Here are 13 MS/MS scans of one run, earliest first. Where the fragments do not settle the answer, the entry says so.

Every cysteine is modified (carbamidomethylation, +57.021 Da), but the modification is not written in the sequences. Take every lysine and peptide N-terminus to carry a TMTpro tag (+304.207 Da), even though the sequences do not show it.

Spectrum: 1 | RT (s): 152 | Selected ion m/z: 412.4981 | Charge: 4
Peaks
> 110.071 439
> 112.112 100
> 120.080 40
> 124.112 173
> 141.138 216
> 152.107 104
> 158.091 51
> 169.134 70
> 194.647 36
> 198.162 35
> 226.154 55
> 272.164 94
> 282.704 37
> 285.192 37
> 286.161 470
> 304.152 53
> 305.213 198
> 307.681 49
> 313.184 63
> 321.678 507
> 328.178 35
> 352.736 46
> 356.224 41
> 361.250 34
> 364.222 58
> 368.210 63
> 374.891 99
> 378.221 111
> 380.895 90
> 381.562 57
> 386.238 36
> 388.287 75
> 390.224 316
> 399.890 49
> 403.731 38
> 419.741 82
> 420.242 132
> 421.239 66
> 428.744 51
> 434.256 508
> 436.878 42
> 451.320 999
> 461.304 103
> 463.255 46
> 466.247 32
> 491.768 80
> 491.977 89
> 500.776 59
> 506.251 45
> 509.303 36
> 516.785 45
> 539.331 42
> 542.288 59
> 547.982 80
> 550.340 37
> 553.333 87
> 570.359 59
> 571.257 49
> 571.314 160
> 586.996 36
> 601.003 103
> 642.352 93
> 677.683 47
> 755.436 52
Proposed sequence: EHALT[Dehydrated]SGTIK
Estimated confidence: doubtful
Could also be: EHALTS[Dehydrated]GTIK (doubtful); EHALTSGT[Dehydrated]IK (doubtful)
Localization is not certain.
Peak labels (top candidate):
* 451.320 = y1
* 282.704 = y2++
* 434.256 = b1
* 571.314 = b2
* 286.161 = b2++
* 642.352 = b3
* 321.678 = b3++
* 755.436 = b4
* 378.221 = b4++
* 419.741 = b5++
* 463.255 = b6++
* 491.768 = b7++
* 542.288 = b8++
* 352.736 = y4-H2O++
* 110.071 = immonium H
* 305.213 = tag ion

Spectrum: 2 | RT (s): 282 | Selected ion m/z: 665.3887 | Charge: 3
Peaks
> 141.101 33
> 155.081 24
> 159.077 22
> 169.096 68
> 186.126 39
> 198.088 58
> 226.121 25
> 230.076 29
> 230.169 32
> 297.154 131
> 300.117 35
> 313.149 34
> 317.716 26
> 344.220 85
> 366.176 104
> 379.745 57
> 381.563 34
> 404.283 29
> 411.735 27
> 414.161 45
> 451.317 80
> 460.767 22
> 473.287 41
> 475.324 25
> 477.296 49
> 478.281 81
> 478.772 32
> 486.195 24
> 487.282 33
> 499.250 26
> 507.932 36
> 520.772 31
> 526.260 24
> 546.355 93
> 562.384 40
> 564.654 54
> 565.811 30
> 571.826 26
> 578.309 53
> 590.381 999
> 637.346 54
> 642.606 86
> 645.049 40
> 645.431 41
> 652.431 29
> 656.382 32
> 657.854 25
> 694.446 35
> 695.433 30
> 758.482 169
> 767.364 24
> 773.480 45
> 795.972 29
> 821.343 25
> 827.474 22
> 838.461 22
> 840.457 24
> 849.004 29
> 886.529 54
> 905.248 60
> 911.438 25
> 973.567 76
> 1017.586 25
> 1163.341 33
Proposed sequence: VAAVQPSDN[Deamidated]ISRK
Estimated confidence: tentative
Peak labels:
* 451.317 = y1
* 694.446 = y3
* 404.283 = b1
* 475.324 = b2
* 546.355 = b3
* 645.431 = b4
* 773.480 = b5

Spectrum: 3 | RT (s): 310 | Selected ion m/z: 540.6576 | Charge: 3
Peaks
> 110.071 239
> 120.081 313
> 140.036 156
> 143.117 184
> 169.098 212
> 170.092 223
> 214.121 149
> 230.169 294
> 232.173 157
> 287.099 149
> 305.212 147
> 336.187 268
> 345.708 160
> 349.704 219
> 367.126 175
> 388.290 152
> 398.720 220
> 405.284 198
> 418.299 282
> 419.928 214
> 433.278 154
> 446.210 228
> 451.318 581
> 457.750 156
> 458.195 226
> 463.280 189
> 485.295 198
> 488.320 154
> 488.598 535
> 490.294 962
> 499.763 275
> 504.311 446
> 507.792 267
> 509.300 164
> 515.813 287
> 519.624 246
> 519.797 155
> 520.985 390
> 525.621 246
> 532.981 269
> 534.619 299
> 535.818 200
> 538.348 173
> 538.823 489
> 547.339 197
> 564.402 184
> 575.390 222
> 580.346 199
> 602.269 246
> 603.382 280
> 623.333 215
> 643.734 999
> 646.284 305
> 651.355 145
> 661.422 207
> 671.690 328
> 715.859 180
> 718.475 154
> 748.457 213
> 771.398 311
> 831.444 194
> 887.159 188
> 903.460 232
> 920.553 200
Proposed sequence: QGLPATSD[Dehydrated]IK
Estimated confidence: leaning
Could also be: QGLPATS[Dehydrated]DIK (doubtful)
Localization is not certain.
Peak labels (top candidate):
* 451.318 = y1
* 564.402 = y2
* 661.422 = y3
* 748.457 = y4
* 920.553 = y6
* 509.300 = y7++
* 433.278 = b1
* 490.294 = b2
* 603.382 = b3
* 405.284 = a1
* 575.390 = a3

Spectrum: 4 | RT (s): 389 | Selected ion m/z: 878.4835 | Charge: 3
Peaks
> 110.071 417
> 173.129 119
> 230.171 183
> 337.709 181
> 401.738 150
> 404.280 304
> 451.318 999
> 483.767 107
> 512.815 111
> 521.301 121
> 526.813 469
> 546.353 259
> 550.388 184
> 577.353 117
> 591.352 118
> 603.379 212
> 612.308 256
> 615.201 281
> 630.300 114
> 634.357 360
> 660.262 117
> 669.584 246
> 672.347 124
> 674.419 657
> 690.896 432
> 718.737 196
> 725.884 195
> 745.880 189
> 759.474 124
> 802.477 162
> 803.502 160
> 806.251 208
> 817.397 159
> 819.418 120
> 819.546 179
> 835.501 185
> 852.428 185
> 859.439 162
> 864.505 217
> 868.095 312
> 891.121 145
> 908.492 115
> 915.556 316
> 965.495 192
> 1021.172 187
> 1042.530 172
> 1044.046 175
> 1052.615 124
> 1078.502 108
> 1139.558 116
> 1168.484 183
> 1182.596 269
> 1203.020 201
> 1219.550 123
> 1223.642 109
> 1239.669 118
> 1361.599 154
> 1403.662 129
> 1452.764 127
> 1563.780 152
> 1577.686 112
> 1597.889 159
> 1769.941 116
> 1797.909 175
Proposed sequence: VAAGAQIHQSLLCDNAEVK at M+1
Estimated confidence: confident
Formula: C101[13C]14H192N28[15N]4O35S | Residues whose order the peaks leave open: C13-D14, N15-E17
Peak labels:
* 451.318 = y1
* 550.388 = y2
* 864.505 = y5
* 1139.558 = y7
* 1452.764 = y10
* 859.439 = y12++
* 1044.046 = y16++
* 404.280 = b1
* 546.353 = b3
* 603.379 = b4
* 674.419 = b5
* 802.477 = b6
* 915.556 = b7
* 1052.615 = b8
* 526.813 = b8++
* 634.357 = b10++
* 690.896 = b11++
* 1563.780 = y11-NH3
* 110.071 = immonium H

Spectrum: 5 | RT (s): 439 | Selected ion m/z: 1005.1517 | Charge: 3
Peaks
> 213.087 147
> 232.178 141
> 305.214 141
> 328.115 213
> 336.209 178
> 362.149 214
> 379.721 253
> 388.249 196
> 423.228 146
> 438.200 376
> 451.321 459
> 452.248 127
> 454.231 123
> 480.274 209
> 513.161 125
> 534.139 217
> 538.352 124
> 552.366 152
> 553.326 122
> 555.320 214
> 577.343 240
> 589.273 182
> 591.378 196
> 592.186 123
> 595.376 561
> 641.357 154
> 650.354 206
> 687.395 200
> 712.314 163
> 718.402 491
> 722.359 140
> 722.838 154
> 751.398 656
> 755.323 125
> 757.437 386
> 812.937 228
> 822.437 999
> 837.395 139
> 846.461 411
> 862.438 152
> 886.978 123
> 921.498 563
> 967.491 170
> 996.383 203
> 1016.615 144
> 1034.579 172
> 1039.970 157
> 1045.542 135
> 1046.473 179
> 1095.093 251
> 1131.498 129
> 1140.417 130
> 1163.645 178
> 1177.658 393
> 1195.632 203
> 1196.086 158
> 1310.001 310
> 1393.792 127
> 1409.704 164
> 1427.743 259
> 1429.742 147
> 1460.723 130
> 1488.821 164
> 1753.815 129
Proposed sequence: M[Oxidation]LADAPPQDPSCCSGALYYGSK at M+1
Estimated confidence: confident
Formula: C117[13C]14H204N28[15N]4O42S3 | Residues whose order the peaks leave open: L2-D4, P6-D9, P10-C12, C13-A16
Peak labels:
* 451.321 = y1
* 538.352 = y2
* 595.376 = y3
* 379.721 = y4++
* 921.498 = y5
* 1034.579 = y6
* 1409.704 = y10
* 1753.815 = y13
* 452.248 = b1
* 751.398 = b4
* 822.437 = b5
* 687.395 = b4-CH4SO
* 1195.632 = b9-CH4SO
* 438.200 = int. PPQD
* 592.186 = int. PSCCS
* 305.214 = tag ion

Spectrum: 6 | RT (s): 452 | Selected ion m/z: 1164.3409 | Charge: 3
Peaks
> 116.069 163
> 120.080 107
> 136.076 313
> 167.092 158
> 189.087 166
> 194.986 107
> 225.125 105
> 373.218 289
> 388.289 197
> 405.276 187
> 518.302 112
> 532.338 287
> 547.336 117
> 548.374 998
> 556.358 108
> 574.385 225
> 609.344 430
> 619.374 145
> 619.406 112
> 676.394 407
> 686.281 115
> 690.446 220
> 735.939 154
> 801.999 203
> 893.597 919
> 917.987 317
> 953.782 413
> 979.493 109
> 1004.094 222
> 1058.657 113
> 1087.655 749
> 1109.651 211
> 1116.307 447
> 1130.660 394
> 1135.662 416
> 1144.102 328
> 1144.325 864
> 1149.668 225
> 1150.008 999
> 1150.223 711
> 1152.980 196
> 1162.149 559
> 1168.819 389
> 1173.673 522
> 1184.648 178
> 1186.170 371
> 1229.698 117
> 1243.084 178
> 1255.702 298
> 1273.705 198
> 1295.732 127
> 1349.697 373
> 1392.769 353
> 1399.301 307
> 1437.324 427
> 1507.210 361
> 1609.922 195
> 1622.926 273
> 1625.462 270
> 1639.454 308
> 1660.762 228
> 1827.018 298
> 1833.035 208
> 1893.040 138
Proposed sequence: QVSGPERTIPITREEKPAVTAAPK at M+3
Estimated confidence: fairly confident
Formula: C136[13C]21H266N36[15N]6O45 | Residues whose order the peaks leave open: Q1-V2, P5-K16, P17-T20, P23-K24
Peak labels:
* 548.374 = y2
* 619.406 = y3
* 690.446 = y4
* 1058.657 = y8
* 532.338 = b2
* 619.374 = b3
* 676.394 = b4
* 801.999 = y10-NH3++
* 1255.702 = b9-NH3
* 405.276 = a1

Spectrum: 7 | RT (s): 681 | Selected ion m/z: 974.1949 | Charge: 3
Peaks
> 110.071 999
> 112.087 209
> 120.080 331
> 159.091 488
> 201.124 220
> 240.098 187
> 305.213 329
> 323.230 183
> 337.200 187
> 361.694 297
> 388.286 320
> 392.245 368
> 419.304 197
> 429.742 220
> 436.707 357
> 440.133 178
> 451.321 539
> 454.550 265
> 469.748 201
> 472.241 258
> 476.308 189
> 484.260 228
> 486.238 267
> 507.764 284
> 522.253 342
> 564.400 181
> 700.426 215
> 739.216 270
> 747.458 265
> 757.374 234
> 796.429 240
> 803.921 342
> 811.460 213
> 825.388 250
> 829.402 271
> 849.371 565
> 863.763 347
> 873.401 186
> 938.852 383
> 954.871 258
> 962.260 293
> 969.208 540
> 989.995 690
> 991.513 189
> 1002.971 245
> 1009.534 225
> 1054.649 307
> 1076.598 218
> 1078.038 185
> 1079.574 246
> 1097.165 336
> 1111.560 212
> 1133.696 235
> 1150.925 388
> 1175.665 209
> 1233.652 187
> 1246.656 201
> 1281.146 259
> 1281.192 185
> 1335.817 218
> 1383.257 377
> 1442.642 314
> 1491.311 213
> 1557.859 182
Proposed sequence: EGHEDVAAFLLDHGASLSITTK at M+1
Estimated confidence: tentative
Peak labels:
* 451.321 = y1
* 757.374 = b4
* 436.707 = b5++
* 486.238 = b6++
* 110.071 = immonium H
* 120.080 = immonium F
* 305.213 = tag ion

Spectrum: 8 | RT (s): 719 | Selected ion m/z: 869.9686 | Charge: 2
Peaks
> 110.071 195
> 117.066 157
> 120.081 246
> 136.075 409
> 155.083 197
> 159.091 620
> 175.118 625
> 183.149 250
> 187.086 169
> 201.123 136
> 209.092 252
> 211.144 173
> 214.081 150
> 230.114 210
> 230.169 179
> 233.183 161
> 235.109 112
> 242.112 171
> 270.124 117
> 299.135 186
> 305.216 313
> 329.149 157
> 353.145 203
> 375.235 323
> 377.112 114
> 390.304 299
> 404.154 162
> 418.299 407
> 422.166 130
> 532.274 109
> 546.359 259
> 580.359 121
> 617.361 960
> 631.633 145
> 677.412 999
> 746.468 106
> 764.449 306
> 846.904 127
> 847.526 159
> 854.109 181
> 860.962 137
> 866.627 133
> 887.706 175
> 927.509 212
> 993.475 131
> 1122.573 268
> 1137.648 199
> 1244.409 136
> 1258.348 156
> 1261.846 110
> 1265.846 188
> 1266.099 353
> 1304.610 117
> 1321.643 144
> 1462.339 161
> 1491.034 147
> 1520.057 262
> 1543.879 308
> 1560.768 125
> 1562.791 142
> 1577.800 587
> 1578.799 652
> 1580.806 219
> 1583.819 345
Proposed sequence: LQSLTCDLESLR
Estimated confidence: confident
Formula: C67[13C]7H128N18[15N]2O25S | Mass error: -1.7 ppm | Residues whose order the peaks leave open: S3-L4, C6-D7, L8-E9, S10-L11
Peak labels:
* 175.118 = y1
* 375.235 = y3
* 617.361 = y5
* 993.475 = y8
* 1321.643 = y11
* 418.299 = b1
* 546.359 = b2
* 746.468 = b4
* 847.526 = b5
* 1122.573 = b7
* 1304.610 = y11-NH3
* 390.304 = a1
* 860.962 = precursor-H2O++
* 377.112 = int. TCD
* 305.216 = tag ion

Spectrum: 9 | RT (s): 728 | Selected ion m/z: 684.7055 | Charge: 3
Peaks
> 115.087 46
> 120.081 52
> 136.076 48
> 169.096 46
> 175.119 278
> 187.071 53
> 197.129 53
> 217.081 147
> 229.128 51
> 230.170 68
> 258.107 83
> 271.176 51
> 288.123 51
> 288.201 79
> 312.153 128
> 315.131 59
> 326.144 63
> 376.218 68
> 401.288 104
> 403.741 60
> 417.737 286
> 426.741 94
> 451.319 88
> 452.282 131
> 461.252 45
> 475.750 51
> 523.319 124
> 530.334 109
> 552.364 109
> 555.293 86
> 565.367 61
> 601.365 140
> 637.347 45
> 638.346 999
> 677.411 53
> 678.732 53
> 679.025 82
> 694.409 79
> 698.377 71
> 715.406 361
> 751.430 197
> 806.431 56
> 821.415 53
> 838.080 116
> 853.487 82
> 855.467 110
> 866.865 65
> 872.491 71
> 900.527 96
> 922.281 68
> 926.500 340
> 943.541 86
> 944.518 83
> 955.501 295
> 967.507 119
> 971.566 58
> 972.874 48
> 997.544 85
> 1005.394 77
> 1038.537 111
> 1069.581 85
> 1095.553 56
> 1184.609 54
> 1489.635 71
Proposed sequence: FADLTDAAAR[Deamidated]NAELLR
Estimated confidence: fairly confident
Formula: C83[13C]7H147N23[15N]2O29 | Mass error: -1.2 ppm | Residues whose order the peaks leave open: T5-D6
Peak labels:
* 175.119 = y1
* 288.201 = y2
* 401.288 = y3
* 530.334 = y4
* 601.365 = y5
* 715.406 = y6
* 872.491 = y7
* 943.541 = y8
* 452.282 = b1
* 523.319 = b2
* 638.346 = b3
* 751.430 = b4
* 967.507 = b6
* 1038.537 = b7
* 271.176 = y2-NH3
* 698.377 = y6-NH3
* 855.467 = y7-NH3
* 926.500 = y8-NH3
* 997.544 = y9-NH3
* 679.025 = precursor-NH3+++
* 187.071 = int. AD
* 217.081 = int. TD
* 229.128 = int. AR[Deamidated]
* 258.107 = int. DAA
* 315.131 = int. NAE
* 120.081 = immonium F

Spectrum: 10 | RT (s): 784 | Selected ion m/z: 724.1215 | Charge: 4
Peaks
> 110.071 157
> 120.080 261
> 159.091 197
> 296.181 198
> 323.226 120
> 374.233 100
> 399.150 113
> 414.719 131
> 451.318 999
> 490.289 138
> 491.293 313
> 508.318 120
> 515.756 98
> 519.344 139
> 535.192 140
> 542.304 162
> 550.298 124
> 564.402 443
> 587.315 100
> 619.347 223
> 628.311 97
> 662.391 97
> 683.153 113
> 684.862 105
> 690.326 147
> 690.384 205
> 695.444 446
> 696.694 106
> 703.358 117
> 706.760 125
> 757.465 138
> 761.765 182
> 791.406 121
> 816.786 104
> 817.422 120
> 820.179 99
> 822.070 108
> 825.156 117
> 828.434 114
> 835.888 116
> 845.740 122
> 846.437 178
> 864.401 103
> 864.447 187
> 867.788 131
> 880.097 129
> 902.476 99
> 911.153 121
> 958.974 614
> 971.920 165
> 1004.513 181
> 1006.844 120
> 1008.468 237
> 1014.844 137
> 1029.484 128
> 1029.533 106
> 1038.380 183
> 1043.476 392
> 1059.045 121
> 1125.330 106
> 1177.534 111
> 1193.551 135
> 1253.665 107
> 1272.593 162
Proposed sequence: WQASSLPADDLCTENAIMLK with a sodium ion in place of a proton (+21.982 Da) (unlocalised)
Estimated confidence: fairly confident
Peak labels:
* 451.318 = y1
* 564.402 = y2
* 695.444 = y3
* 817.422 = y11++
* 958.974 = y14++
* 1059.045 = y16++
* 491.293 = b1
* 619.347 = b2
* 690.384 = b3
* 864.447 = b5
* 846.437 = b5-H2O
* 662.391 = a3
* 159.091 = immonium W

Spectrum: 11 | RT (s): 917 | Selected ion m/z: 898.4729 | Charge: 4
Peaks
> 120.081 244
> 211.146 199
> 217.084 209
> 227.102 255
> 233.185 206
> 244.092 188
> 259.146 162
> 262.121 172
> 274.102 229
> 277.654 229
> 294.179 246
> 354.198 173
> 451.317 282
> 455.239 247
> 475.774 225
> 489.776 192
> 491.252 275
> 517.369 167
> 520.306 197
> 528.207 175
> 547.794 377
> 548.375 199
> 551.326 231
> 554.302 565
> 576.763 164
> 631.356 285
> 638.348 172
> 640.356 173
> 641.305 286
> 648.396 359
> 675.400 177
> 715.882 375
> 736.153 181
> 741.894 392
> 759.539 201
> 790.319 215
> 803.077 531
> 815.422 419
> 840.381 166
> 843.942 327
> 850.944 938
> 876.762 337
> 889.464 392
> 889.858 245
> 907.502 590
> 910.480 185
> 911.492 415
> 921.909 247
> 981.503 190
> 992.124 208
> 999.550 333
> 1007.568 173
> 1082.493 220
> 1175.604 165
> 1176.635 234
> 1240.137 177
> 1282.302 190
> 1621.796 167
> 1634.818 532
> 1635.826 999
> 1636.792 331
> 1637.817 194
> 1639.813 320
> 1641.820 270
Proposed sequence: no reliable match

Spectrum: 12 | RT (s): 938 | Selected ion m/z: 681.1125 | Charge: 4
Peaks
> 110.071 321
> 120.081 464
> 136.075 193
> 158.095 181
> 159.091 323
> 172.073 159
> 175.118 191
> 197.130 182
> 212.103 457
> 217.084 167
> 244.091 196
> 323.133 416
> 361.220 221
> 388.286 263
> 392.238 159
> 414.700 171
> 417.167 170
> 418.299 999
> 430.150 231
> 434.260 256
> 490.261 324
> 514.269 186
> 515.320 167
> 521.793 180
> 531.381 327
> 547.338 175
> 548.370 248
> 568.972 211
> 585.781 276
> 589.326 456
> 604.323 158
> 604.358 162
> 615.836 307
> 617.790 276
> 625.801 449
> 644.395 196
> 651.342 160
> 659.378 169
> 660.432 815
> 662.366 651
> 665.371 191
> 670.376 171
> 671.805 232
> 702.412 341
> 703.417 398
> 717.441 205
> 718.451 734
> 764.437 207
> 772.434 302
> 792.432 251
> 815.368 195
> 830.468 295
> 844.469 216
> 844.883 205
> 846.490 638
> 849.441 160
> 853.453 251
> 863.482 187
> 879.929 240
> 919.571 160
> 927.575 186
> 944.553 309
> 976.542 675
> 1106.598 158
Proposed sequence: ELDLSNNCLGDAGILQLVESVR at M+2
Estimated confidence: fairly confident
Formula: C109[13C]7H196N30[15N]2O40S | Residues whose order the peaks leave open: L4-N6, N7-L15, S20-V21
Peak labels:
* 175.118 = y1
* 361.220 = y3
* 490.261 = y4
* 589.326 = y5
* 702.412 = y6
* 830.468 = y7
* 434.260 = b1
* 547.338 = b2
* 662.366 = b3
* 976.542 = b6
* 158.095 = y1-NH3
* 670.376 = y13-NH3++
* 844.469 = b5-H2O
* 244.091 = int. GDA
* 703.417 = y6 iso1

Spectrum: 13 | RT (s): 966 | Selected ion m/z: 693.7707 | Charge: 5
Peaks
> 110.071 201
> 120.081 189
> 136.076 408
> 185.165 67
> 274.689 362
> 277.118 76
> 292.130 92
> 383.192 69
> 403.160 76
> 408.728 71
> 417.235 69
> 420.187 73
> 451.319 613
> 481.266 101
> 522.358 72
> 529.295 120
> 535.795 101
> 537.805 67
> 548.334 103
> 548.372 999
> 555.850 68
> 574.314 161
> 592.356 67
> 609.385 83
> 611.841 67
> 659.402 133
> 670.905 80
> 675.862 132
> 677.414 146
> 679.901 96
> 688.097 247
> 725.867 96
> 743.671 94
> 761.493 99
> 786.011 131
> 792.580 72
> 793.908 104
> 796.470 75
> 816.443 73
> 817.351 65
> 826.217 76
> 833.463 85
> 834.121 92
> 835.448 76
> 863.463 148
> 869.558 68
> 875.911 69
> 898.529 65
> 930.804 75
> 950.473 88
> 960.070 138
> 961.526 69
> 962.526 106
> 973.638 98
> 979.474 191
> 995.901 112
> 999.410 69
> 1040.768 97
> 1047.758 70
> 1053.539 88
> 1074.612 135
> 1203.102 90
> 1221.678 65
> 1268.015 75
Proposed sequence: ER[Deamidated]LEQLFEMADQYQYQVVLVEPK
Estimated confidence: doubtful
Peak labels:
* 451.319 = y1
* 548.372 = y2
* 274.689 = y2++
* 677.414 = y3
* 833.463 = b4
* 417.235 = b4++
* 961.526 = b5
* 481.266 = b5++
* 1074.612 = b6
* 537.805 = b6++
* 1221.678 = b7
* 675.862 = b8++
* 659.402 = y3-H2O
* 574.314 = b2-NH3
* 816.443 = b4-NH3
* 408.728 = b4-NH3++
* 529.295 = b6-NH3++
* 277.118 = int. FE
* 292.130 = int. QY
* 420.187 = int. QYQ
* 120.081 = immonium F
* 136.076 = immonium Y

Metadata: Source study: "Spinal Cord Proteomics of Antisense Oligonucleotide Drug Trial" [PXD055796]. Sample origin: Homo sapiens. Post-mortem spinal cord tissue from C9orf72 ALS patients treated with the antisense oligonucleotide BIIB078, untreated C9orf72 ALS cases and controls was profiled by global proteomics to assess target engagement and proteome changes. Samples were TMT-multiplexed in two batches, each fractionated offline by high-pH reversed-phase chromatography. Sample conditions: run type: fraction series; material: spinal cord tissue; extract: high-pH reversed-phase peptide fraction; fraction: 87. Proteins were proteolysed with trypsin. Fragmentation: HCD; instrument: Orbitrap Astral.